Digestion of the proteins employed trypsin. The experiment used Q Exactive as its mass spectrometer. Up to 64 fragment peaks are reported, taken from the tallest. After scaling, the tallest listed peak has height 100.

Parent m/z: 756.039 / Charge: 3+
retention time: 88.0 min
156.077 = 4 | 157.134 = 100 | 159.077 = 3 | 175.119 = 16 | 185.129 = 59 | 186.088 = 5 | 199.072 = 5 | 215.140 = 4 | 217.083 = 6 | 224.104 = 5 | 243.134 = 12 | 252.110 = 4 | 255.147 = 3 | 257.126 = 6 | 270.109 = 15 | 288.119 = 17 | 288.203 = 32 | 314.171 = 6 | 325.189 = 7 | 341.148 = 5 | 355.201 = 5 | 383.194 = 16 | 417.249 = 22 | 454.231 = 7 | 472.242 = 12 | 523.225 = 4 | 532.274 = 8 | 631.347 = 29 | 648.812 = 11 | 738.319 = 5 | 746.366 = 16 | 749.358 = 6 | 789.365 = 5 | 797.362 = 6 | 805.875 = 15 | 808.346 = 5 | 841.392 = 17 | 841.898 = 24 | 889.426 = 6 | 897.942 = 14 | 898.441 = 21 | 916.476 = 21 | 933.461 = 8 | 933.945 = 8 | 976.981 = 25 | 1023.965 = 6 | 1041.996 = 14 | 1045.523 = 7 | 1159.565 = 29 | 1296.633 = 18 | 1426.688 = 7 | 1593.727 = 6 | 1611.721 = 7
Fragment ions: nothing assigned
Candidates: no peptide assigned
Observed mass: 2265.095 Da